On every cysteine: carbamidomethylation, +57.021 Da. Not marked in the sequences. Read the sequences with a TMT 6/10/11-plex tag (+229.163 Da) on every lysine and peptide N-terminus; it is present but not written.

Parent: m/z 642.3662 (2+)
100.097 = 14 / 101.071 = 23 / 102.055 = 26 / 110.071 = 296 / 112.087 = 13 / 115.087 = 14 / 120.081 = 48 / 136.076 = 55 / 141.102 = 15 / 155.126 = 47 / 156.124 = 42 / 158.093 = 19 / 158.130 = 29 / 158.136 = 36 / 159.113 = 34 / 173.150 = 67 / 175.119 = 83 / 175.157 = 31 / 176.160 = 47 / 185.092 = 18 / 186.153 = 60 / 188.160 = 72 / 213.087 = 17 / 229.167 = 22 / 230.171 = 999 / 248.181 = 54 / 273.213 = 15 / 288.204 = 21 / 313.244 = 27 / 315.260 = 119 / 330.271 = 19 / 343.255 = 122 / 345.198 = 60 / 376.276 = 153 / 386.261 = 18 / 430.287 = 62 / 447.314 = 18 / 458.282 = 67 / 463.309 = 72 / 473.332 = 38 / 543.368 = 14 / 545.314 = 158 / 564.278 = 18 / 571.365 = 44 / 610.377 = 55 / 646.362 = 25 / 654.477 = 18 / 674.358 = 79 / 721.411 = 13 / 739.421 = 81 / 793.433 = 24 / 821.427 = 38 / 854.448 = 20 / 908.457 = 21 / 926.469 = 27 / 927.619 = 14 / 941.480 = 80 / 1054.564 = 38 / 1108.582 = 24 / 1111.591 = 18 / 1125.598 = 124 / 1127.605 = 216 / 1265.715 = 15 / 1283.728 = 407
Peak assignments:
376.276  y1 +K
463.309  y2 +S
610.377  y3 +F
739.421  y4 +E
854.448  y5 +D
941.480  y6 +S
343.255  b1 +L
430.287  b2 +S
545.314  b3 +D
674.358  b4 +E
821.427  b5 +F
908.457  b6 +S
721.411  y4-H2O
315.260  a1
646.362  a4
793.433  a5
1283.728  precursor
102.055  imm E
120.081  imm F
230.171  whole tag
Sequence: LSDEFSK
Assignment confidence: 99%
Modified residues: only the fixed ones
Mass error: +0.3 ppm
Share of listed intensity explained: 57%
Bonds covered: 6 of 6
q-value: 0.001
Taxon: Homo sapiens
Precursor neutral mass: 1282.718 Da

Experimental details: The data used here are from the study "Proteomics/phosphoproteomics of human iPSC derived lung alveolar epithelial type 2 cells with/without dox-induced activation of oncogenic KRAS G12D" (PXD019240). The origin of the sample is Homo sapiens. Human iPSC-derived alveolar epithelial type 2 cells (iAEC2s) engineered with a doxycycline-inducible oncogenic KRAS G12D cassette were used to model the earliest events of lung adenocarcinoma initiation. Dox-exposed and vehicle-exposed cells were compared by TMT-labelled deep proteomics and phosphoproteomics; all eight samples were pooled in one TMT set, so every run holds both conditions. Recorded for this sample: strain: iPSC line with NKX2-1 GFP and SFTPC tdTomato reporters; material: iPSC-derived alveolar epithelial type 2 cells; genotype: doxycycline-inducible KRAS G12D in AAVS1; extract: whole proteome; tmt mix: doxycycline vs vehicle. Digestion: trypsin. Acquired on Q Exactive HF-X. The peak lists were processed by MaxQuant, which moves fragments of known charge to their 1+ m/z.